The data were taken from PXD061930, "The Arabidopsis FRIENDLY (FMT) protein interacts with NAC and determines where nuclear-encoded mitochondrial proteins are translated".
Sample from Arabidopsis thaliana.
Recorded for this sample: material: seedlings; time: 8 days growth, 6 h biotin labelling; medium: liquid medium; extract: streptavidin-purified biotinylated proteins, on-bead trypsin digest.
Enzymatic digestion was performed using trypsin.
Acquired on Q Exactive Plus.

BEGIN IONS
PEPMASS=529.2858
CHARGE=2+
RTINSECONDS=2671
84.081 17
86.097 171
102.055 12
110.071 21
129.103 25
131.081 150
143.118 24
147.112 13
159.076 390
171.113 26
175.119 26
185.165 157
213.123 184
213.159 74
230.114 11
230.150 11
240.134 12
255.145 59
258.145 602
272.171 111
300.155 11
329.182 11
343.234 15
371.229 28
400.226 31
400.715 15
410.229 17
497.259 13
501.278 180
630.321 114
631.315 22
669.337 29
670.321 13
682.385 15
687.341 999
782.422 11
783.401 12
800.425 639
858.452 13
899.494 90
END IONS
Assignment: SAVLGETQPR
Conf.: near certain
Also possible: nothing close
Chemical formula: C44H76N14O16
Monoisotopic mass: 1056.5564 Da
Bonds covered: 8 of 9
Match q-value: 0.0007
Stretches of unproven order: S1-A2
Ions assigned:
* 86.10 = imm L/I
* 102.06 = imm E
* 131.08 = a2
* 143.12 = AV-CO internal
* 159.08 = b2
* 171.11 = AV internal
* 175.12 = y1
* 185.17 = VL-CO internal
* 213.16 = VL internal
* 230.11 = TQ internal
* 230.15 = a3
* 240.13 = b3-H2O
* 255.15 = y2-NH3
* 258.15 = b3
* 272.17 = y2
* 300.16 = LGE internal
* 343.23 = a4
* 371.23 = b4
* 400.23 = y3
* 400.72 = y7 2+
* 501.28 = y4
* 630.32 = y5
* 669.34 = y6-H2O
* 670.32 = y6-NH3
* 687.34 = y6
* 782.42 = y7-H2O
* 783.40 = y7-NH3
* 800.43 = y7
* 899.49 = y8